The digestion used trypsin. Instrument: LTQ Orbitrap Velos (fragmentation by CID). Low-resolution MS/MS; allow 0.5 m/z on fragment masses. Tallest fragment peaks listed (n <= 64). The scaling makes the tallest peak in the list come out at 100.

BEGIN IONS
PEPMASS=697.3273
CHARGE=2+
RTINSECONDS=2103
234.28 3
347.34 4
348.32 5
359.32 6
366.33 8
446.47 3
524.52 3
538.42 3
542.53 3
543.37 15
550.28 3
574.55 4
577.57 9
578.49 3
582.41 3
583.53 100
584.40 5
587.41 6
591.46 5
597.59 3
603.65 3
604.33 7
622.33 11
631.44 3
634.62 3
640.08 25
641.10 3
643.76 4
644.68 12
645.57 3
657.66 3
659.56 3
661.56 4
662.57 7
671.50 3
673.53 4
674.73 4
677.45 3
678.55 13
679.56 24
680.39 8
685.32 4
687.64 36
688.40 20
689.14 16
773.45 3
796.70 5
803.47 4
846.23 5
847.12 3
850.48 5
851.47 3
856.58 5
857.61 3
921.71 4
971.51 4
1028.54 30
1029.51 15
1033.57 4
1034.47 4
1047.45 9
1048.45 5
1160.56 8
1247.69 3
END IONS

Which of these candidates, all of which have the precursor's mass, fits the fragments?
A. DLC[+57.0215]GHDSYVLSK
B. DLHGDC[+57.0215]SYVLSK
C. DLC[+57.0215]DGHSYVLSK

Candidate B. The b and y ion matches total 10 for A, 15 for B and 10 for C.

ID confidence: near certain
Fragment ions: 583.53 y(10)++, 1028.54 y(9)+, 640.08 y(11)++, 689.14 parent-NH3++, 1047.45 b(9)+, 366.33 b(3)+, 1160.56 b(10)+, 856.58 y(7)+, 591.46 y(5)-H2O+, 348.32 b(3)-H2O+, 1048.45 b(9)+ iso1, 347.34 y(3)+, 971.51 y(8)+, 234.28 y(2)+, 538.42 b(5)+, 857.61 y(7)+ iso1, 1247.69 b(11)+, 446.47 y(4)+